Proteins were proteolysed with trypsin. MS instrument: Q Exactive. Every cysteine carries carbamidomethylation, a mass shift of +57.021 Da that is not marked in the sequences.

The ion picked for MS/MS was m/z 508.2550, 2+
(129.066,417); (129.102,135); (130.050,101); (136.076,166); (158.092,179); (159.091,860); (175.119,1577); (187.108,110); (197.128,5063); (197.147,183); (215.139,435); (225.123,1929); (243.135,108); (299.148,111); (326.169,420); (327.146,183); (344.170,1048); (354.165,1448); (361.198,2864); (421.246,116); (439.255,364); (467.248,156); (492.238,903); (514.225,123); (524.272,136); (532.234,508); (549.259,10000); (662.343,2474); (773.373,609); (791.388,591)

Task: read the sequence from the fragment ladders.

Given a precursor m/z of 508.2550 and a charge of 2+, the neutral mass equals 1014.495 Da.

y series, C-terminal end first, starting from the mass of water plus a proton (19.018):
y1 175.119: +156.101 = R
y2 361.198: +186.079 = W
y3 492.238: +131.040 = M
y4 549.259: +57.021 = G
y5 662.343: +113.084 = L/I
y6 791.388: +129.045 = E
Beyond the last y ion, up to the whole peptide (MH+): 224.11 = a gap, left open

Take a proton (1.007) as the start and read the b series from the N-terminus:
b 225.123: +224.116 = a gap, left open
b 354.165: +129.042 = E
b 467.248: +113.083 = L/I
b 524.272: +57.024 = G
From the last b ion up to MH+ less water: 473.22 = a gap, left open

From these steps alone: {224.116}ELGMWR. Read L as L or I.

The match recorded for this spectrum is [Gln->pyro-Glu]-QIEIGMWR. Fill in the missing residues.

224.116: [Gln->pyro-Glu]-QI, 224.116 by calculation
The whole peptide comes to 1014.496 Da, against 1014.495 measured.

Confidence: 99%
Fragment matches: y1-17 158.092, Imm-W 159.091, y1 175.119, a2 197.128, int. IE-28 215.139, b2 225.123, int. IE 243.135, a3 326.169, y2-17 344.170, b3 354.165, y2 361.198, a4 439.255, b4 467.248, y3 492.238, b5 524.272, y4-17 532.234, y4 549.259, y5 662.343, y6-18 773.373, y6 791.388